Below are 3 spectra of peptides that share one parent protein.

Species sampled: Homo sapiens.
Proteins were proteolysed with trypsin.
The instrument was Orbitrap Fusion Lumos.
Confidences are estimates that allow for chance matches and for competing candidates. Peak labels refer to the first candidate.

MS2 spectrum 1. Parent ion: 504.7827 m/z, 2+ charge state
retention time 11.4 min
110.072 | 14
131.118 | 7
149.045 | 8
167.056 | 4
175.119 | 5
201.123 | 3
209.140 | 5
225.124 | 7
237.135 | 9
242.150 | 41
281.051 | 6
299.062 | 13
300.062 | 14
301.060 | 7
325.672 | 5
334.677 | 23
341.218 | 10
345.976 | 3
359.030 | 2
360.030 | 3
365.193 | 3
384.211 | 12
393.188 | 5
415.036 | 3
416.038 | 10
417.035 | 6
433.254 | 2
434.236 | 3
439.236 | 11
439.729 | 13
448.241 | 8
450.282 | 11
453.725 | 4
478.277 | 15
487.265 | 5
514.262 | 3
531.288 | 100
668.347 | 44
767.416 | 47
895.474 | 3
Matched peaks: 531.29 -> y5; 767.42 -> y7; 668.35 -> y6; 242.15 -> b2; 334.68 -> y6++; 478.28 -> b4; 110.07 -> imm(H); 439.73 -> y8-NH3++; 384.21 -> y7++; 450.28 -> a4; 439.24 -> y8-H2O++; 341.22 -> b3; 237.14 -> internal VH; 448.24 -> y8++; 225.12 -> b2-NH3; 325.67 -> y6-H2O++; 209.14 -> internal VH-CO; 175.12 -> y1; 895.47 -> y8; 434.24 -> y4; 514.26 -> y5-NH3; 365.19 -> internal QVH
Best match: IQVHPTASR (0.99)

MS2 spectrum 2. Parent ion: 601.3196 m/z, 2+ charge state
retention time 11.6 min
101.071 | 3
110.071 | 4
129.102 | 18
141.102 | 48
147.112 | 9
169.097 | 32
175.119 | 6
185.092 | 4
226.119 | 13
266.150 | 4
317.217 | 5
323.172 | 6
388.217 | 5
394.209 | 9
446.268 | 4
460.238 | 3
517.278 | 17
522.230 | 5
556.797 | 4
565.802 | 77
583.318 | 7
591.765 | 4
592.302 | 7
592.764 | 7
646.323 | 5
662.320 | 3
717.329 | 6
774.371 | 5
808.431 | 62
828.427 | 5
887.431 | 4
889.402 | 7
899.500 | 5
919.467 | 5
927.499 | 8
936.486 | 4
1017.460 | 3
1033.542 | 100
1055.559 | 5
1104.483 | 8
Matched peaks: 1033.54 -> y9; 565.80 -> y10++; 808.43 -> y7; 141.10 -> a2; 169.10 -> b2; 129.10 -> y1-H2O; 517.28 -> y9++; 226.12 -> internal PQ; 394.21 -> b4; 147.11 -> y1; 583.32 -> y5; 717.33 -> internal PQPQHE; 323.17 -> internal PPQ; 317.22 -> y3; 919.47 -> y8-NH3; 266.15 -> b3; 110.07 -> imm(H); 556.80 -> y10-H2O++; 936.49 -> y8; 460.24 -> y8-NH3++; 101.07 -> imm(Q)
Best match: APPQPQHEGLK (0.99)

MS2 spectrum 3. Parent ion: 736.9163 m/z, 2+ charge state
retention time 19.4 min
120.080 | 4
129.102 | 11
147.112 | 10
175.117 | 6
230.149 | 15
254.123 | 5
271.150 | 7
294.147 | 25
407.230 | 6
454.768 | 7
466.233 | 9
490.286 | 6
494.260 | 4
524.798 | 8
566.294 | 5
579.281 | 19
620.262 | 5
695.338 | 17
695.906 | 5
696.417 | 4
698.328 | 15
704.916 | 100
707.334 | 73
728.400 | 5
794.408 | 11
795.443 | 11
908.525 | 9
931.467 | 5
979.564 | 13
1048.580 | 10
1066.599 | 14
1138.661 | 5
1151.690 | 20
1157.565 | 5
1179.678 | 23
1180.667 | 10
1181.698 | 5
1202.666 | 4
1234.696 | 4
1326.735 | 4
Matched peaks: 704.92 -> precursor-CH4SO++; 294.15 -> y2; 1179.68 -> b11; 1151.69 -> a11; 230.15 -> y2-CH4SO; 1066.60 -> b10; 979.56 -> b9; 795.44 -> b7; 129.10 -> y1-H2O; 147.11 -> y1; 1048.58 -> b10-H2O; 908.53 -> b8; 524.80 -> b10-H2O++; 454.77 -> b8++; 271.15 -> b2; 490.29 -> b9++; 407.23 -> y3; 254.12 -> b2-NH3; 728.40 -> precursor-NH3++; 1202.67 -> y11; 494.26 -> y4
Best match: NRPQVSLLASIM[Oxidation]K (0.99)

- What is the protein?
  IQ domain-containing protein N (IQCN, Q9H0B3).

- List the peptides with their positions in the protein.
  APPQPQHEGLK (50-60), IQVHPTASR (403-411), NRPQVSLLASIMK (427-439).

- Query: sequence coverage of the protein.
  3% (33 of 1180 residues).